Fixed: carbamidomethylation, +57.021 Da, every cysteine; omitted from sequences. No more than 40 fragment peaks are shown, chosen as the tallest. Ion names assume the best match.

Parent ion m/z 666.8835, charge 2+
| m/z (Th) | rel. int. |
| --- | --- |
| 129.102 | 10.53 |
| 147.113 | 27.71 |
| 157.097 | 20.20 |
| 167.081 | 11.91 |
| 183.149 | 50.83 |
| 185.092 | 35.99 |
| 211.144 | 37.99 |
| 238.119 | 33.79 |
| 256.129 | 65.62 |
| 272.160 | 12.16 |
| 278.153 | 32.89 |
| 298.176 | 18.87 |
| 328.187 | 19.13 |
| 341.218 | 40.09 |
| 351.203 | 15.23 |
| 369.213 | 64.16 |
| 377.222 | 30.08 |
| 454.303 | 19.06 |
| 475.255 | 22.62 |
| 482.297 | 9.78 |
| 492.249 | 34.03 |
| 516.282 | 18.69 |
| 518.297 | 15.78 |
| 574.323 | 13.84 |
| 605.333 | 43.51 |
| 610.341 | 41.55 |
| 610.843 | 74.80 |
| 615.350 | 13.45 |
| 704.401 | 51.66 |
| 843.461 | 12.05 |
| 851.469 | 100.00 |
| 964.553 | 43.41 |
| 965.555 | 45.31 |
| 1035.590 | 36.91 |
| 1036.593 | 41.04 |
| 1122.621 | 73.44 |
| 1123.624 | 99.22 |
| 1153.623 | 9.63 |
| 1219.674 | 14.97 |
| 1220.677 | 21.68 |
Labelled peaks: 147.113: y1; 278.153: y2; 377.222: y3; 492.249: y4; 605.333: y5; 704.401: y6; 851.469: y7; 964.553: y8; 1035.590: y9; 518.297: y9++; 1122.621: y10; 1219.674: y11; 610.341: y11++; 211.144: b2; 298.176: b3; 369.213: b4; 482.297: b5; 129.102: y1-H2O; 351.203: b4-H2O; 183.149: a2; 341.218: a4; 454.303: a5; 157.097: internal PS-CO; 167.081: internal PS-H2O; 185.092: internal PS; 238.119: internal PSA-H2O; 256.129: internal PSA; 272.160: internal SAL; 328.187: internal VID; 475.255: internal FVID; 516.282: internal PSALF; 615.350: internal PSALFV; 965.555: y8 iso1; 1036.593: y9 iso1; 1123.624: y10 iso1; 1220.677: y11 iso1
Peptide matches:
- LPSALFVIDVMK, 99%
Chemical formula: C63H105N13O16S
Monoisotopic mass: 1331.7523 Da
Error: +0.1 ppm
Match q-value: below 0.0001
From protein: Small ribosomal subunit protein uS2 (rpsB, A0A2G9IGJ8)
Organism: Prevotella intermedia

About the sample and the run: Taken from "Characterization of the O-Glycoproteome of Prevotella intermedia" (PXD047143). The specimen is from Prevotella intermedia ATCC 25611 = DSM 20706. The proteins were cleaved with trypsin. Instrument: Orbitrap Fusion Lumos.